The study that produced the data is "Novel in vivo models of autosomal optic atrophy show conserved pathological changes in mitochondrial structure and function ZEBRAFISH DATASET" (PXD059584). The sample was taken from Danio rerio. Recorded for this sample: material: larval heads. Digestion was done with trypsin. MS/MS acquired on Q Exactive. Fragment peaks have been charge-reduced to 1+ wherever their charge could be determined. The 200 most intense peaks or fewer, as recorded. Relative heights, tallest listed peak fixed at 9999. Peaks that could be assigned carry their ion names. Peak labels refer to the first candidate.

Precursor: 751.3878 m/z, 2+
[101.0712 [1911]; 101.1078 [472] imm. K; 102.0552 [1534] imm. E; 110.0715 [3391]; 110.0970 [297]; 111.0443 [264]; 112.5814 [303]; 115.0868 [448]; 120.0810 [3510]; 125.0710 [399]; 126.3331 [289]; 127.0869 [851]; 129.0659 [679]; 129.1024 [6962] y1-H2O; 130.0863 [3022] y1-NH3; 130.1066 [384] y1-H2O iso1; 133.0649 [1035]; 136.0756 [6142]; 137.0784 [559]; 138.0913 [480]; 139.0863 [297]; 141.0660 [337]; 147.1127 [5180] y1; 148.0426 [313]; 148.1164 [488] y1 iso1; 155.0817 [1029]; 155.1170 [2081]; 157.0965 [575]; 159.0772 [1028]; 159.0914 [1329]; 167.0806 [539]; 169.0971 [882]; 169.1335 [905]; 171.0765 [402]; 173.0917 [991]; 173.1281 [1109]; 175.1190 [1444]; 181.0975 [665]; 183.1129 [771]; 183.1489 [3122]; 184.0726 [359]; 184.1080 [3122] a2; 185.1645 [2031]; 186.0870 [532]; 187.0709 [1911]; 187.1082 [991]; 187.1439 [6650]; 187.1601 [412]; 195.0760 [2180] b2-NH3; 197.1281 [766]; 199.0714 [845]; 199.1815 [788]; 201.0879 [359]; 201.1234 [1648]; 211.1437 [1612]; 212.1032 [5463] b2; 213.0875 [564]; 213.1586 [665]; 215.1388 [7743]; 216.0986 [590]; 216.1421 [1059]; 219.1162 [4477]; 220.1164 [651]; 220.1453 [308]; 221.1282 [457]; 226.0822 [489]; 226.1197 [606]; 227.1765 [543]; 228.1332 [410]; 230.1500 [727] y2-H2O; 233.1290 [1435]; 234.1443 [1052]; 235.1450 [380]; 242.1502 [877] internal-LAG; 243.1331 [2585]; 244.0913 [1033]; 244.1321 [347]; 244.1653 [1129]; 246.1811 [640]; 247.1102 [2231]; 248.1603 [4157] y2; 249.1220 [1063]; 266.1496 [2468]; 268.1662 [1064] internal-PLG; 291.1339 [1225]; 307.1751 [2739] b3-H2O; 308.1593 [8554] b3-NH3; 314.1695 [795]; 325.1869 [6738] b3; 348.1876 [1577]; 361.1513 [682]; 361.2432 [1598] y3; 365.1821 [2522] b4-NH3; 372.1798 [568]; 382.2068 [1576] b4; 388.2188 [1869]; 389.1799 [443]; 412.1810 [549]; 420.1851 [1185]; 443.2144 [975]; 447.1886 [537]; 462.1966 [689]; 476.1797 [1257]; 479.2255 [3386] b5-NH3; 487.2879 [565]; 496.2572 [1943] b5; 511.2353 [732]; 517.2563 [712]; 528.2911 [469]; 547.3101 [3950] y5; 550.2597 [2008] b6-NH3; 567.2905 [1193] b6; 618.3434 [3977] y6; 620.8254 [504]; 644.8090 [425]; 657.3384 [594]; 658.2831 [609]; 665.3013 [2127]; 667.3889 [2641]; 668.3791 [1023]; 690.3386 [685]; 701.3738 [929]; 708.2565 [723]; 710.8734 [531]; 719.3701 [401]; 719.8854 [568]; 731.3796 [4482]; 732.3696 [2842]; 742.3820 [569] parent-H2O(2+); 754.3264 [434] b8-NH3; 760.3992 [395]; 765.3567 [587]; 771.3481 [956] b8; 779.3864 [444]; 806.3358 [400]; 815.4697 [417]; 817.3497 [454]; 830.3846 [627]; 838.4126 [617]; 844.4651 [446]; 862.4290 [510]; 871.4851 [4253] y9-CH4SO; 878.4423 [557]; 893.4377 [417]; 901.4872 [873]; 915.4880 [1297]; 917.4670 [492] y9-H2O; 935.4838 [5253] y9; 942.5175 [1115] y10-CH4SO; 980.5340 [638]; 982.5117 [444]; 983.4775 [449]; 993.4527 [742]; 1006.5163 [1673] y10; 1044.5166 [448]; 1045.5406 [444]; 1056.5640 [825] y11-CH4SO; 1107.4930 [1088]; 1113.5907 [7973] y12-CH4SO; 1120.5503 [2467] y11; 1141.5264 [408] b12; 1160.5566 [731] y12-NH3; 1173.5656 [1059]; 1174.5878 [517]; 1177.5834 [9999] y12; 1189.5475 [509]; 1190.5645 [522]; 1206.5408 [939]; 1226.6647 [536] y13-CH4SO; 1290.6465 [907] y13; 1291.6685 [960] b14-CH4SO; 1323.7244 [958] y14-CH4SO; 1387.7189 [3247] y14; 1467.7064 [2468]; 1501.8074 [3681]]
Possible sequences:
- NPLGNAGM(+15.99)LAGEITK (firm)
Mods: oxidation on M8; Monoisotopic mass: 1500.7606 Da; Explained intensity: 45%; Bond coverage: 12 of 14; From protein: Very long-chain specific acyl-CoA dehydrogenase, mitochondrial (acadvl, A0AB32TU96); Position in protein: 498-512; Measured neutral mass: 1500.761 Da; Stretches of unproven order: G7-M8, G11-E12